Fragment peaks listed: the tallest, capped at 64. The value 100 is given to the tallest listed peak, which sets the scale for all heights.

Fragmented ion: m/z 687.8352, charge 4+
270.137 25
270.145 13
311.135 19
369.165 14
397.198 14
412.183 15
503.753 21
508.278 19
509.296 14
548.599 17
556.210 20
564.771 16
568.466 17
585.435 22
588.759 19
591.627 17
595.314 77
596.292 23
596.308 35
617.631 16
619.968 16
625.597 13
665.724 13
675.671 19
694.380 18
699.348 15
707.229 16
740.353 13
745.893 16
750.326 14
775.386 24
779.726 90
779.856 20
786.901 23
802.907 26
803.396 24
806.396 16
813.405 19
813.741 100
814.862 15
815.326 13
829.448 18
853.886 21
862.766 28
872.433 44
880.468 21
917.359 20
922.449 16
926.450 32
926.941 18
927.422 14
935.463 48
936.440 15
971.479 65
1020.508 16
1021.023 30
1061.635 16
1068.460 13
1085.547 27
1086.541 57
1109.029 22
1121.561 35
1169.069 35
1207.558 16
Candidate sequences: {"YFTPAEVAQHNRPEDLWVSYLGR": 0.90}
Elemental formula: C126H182N34O36
Mass error: -12.3 ppm
Intensity explained: 30%
Annotation:
270.137 25 unassigned
270.145 13 unassigned
311.135 19 b2
369.165 14 unassigned
397.198 14 unassigned
412.183 15 b3
503.753 21 unassigned
508.278 19 y4
509.296 14 unassigned
548.599 17 unassigned
556.210 20 unassigned
564.771 16 unassigned
568.466 17 unassigned
585.435 22 unassigned
588.759 19 unassigned
591.627 17 unassigned
595.314 77 y5
596.292 23 unassigned
596.308 35 unassigned
617.631 16 unassigned
619.968 16 unassigned
625.597 13 unassigned
665.724 13 unassigned
675.671 19 unassigned
694.380 18 y6
699.348 15 unassigned
707.229 16 unassigned
740.353 13 int PEDLWV
745.893 16 y12²⁺
750.326 14 unassigned
775.386 24 unassigned
779.726 90 y20³⁺
779.856 20 unassigned
786.901 23 unassigned
802.907 26 y13²⁺
803.396 24 unassigned
806.396 16 unassigned
813.405 19 y21³⁺
813.741 100 unassigned
814.862 15 unassigned
815.326 13 unassigned
829.448 18 unassigned
853.886 21 unassigned
862.766 28 unassigned
872.433 44 unassigned
880.468 21 y7
917.359 20 unassigned
922.449 16 unassigned
926.450 32 b16-NH3²⁺
926.941 18 y15-NH3²⁺
927.422 14 unassigned
935.463 48 y15²⁺
936.440 15 unassigned
971.479 65 unassigned
1020.508 16 y17²⁺
1021.023 30 unassigned
1061.635 16 unassigned
1068.460 13 unassigned
1085.547 27 unassigned
1086.541 57 unassigned
1109.029 22 unassigned
1121.561 35 unassigned
1169.069 35 y20²⁺
1207.558 16 unassigned

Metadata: Washed sperm were sonicated in lysis buffer, and protein was quantified by BCA and digested with trypsin. Peptides were separated on a 25 cm C18 column with a nanoElute UHPLC and analysed label-free on a timsTOF Pro in PASEF mode. Proteins were digested with trypsin. Instrument of acquisition: timsTOF Pro.